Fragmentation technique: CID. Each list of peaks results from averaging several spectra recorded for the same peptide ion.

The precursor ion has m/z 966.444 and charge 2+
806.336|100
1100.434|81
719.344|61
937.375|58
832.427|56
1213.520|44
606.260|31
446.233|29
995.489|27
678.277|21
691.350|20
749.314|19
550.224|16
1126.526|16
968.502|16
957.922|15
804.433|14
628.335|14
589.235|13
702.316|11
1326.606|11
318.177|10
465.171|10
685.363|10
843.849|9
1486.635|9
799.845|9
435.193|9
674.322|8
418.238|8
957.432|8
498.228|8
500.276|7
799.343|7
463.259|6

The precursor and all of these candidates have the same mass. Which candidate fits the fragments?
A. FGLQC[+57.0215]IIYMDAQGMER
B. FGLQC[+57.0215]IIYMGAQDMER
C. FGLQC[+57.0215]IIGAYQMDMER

It is B, FGLQC[+57.0215]IIYMGAQDMER. Matched b and y ions stand at 14 for A, 17 for B and 11 for C.

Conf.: almost certain, 99%
Interpreted peaks: 318.177 b3, 418.238 a4, 435.193 y3, 446.233 b4, 550.224 y4, 589.235 b5-NH3, 606.260 b5, 678.277 y5, 691.350 a6, 702.316 b6-NH3, 719.344 b6, 749.314 y6, 804.433 a7, 806.336 y7, 832.427 b7, 937.375 y8, 957.432 precursor-H2O++, 957.922 precursor-NH3++, 995.489 b8, 1100.434 y9, 1126.526 b9, 1213.520 y10, 1326.606 y11, 1486.635 y12